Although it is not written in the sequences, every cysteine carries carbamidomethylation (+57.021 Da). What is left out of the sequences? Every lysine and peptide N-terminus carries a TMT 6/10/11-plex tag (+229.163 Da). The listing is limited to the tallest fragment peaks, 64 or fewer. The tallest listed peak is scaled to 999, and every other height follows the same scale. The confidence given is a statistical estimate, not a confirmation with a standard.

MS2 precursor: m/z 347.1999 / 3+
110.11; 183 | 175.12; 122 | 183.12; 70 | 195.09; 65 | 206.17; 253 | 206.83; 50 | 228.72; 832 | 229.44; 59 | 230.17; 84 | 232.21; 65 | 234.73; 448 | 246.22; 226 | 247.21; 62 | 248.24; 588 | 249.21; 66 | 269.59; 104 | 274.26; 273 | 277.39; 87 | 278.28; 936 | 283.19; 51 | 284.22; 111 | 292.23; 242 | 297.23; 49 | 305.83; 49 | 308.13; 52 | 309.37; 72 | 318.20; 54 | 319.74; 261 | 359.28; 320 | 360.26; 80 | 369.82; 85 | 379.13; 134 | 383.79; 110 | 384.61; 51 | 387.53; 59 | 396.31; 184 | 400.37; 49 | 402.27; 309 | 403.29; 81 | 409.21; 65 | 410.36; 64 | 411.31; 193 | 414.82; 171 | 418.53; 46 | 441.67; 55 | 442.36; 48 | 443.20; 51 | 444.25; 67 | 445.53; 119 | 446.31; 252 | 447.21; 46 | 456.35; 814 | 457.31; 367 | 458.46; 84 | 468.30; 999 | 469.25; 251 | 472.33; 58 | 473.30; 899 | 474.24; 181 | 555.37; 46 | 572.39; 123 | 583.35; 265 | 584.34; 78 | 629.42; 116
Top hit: GDAVGHVR, 99%
Modified residues: only the fixed ones | Elemental formula: C41[13C]4H75N14[15N]O13 | Calculated monoisotopic mass: 1038.5773 Da | Precursor error: +0.5 ppm | Protein's organism: Pelagomonas calceolata | Order taken from the database: G1-D2
Annotated peaks:
110.11; 183 immonium H | 175.12; 122 y1 | 183.12; 70 none | 195.09; 65 none | 206.17; 253 y3++ | 206.83; 50 none | 228.72; 832 none | 229.44; 59 none | 230.17; 84 none | 232.21; 65 none | 234.73; 448 y4++ | 246.22; 226 none | 247.21; 62 none | 248.24; 588 none | 249.21; 66 none | 269.59; 104 none | 274.26; 273 y2 | 277.39; 87 none | 278.28; 936 none | 283.19; 51 none | 284.22; 111 y5++ | 292.23; 242 none | 297.23; 49 none | 305.83; 49 none | 308.13; 52 none | 309.37; 72 none | 318.20; 54 none | 319.74; 261 y6++ | 359.28; 320 none | 360.26; 80 none | 369.82; 85 none | 379.13; 134 none | 383.79; 110 b6++ | 384.61; 51 none | 387.53; 59 none | 396.31; 184 none | 400.37; 49 none | 402.27; 309 b2 | 403.29; 81 b2 M+1 | 409.21; 65 none | 410.36; 64 none | 411.31; 193 y3 | 414.82; 171 none | 418.53; 46 none | 441.67; 55 none | 442.36; 48 none | 443.20; 51 none | 444.25; 67 none | 445.53; 119 none | 446.31; 252 none | 447.21; 46 none | 456.35; 814 none | 457.31; 367 none | 458.46; 84 none | 468.30; 999 y4 | 469.25; 251 y4 M+1 | 472.33; 58 none | 473.30; 899 b3 | 474.24; 181 b3 M+1 | 555.37; 46 none | 572.39; 123 b4 | 583.35; 265 none | 584.34; 78 none | 629.42; 116 b5

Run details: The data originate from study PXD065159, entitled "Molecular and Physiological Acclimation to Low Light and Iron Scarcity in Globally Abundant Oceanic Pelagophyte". Sample species: Pelagomonas calceolata. Sample conditions: strain: CCMP1756; material: cells; medium: Aquil synthetic seawater; mixed conditions: iron replete, deplete and resupply at high and low light, day and night, plus pooled reference; fraction: 10. Protease: trypsin. The instrument was LTQ Orbitrap Velos, and the fragmentation method was CID. MS2 resolution: low (0.5 m/z tolerance).